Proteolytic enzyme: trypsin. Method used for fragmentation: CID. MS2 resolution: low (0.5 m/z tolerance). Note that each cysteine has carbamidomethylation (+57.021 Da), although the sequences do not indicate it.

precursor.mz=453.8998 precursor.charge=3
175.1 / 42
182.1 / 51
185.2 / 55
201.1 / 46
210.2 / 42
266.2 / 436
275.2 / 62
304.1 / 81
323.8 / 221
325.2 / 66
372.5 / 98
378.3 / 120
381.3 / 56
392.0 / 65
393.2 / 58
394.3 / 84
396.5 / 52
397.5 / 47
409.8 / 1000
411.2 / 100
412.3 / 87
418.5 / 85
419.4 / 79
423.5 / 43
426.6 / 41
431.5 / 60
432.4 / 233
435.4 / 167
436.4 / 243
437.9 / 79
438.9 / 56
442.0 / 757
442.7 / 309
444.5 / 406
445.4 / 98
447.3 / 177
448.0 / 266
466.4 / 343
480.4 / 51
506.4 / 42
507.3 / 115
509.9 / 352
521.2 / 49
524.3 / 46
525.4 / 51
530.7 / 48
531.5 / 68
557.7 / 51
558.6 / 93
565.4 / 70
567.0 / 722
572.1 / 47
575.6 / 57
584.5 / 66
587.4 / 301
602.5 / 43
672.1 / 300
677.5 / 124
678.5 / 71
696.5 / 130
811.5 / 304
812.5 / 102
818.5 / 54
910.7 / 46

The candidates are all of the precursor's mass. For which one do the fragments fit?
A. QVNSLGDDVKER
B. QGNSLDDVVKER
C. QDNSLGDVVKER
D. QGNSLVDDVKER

Best fit: A
In terms of matched b and y ions, the counts are 12 for A, 7 for B, 7 for C and 9 for D.

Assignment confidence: 99%
What each peak is:
m/z 409.8: y7++
m/z 567.0: y10++
m/z 266.2: y4++
m/z 509.9: y9++
m/z 466.4: y8++
m/z 448.0: prec-H2O+++
m/z 432.4: y3
m/z 323.8: y5++
m/z 378.3: y10+++
m/z 411.2: b4-H2O or y11+++
m/z 304.1: y2
m/z 531.5: y4
m/z 325.2: b3-NH3
m/z 381.3: y6++
m/z 818.5: y7
m/z 524.3: b5-H2O
m/z 175.1: y1
m/z 210.2: b2-H2O